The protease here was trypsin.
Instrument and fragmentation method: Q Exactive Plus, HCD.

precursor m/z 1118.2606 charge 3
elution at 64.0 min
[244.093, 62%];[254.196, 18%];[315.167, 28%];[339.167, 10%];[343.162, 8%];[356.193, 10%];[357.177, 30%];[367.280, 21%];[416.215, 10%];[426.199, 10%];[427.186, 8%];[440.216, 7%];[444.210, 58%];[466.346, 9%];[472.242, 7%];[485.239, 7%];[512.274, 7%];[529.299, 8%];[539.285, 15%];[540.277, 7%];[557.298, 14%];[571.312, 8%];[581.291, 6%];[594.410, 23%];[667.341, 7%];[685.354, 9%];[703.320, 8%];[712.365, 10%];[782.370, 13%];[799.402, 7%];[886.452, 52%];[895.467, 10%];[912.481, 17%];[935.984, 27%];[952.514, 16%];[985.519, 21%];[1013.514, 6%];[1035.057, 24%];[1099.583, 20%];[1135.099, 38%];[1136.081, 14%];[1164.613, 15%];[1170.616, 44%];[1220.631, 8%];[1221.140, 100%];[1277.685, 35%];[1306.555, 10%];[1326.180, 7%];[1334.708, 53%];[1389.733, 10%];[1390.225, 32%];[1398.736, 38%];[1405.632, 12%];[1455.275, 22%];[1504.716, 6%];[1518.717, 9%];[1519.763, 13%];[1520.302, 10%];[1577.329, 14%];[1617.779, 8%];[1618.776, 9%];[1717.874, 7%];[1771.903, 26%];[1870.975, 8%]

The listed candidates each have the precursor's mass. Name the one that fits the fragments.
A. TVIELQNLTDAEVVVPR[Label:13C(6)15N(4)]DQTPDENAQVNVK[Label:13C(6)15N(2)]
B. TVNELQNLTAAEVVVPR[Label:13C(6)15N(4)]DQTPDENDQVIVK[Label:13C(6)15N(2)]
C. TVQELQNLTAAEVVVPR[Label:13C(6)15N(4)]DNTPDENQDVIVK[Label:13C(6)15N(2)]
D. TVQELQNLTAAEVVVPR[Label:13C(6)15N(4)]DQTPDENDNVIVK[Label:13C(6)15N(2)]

Candidate B. Matched b and y ions per candidate: 1 for A, 26 for B, 6 for C and 4 for D.

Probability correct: 0.90
Ion assignments: 244.093 [internal NE], 254.196 [y2], 315.167 [b3], 339.167 [internal NEL-H2O], 343.162 [internal VNE], 356.193 [internal LQN], 357.177 [internal NEL], 367.280 [y3], 416.215 [a4], 426.199 [b4-H2O], 427.186 [b4-NH3], 444.210 [b4], 466.346 [y4], 485.239 [internal NELQ], 529.299 [a5], 539.285 [b5-H2O], 540.277 [b5-NH3], 557.298 [b5], 594.410 [y5], 667.341 [b6-H2O], 685.354 [b6], 782.370 [b7-NH3], 799.402 [b7], 886.452 [y15++], 895.467 [b8-NH3], 912.481 [b8], 935.984 [y16++], 952.514 [y8], 985.519 [y17++], 1035.057 [y18++], 1099.583 [y19++], 1135.099 [y20++], 1164.613 [y10], 1170.616 [y21++], 1221.140 [y22++], 1277.685 [y23++], 1326.180 [y24-NH3++], 1334.708 [y24++], 1389.733 [y25-H2O++], 1390.225 [y25-NH3++], 1398.736 [y25++], 1455.275 [y26++], 1771.903 [y15], 1870.975 [y16]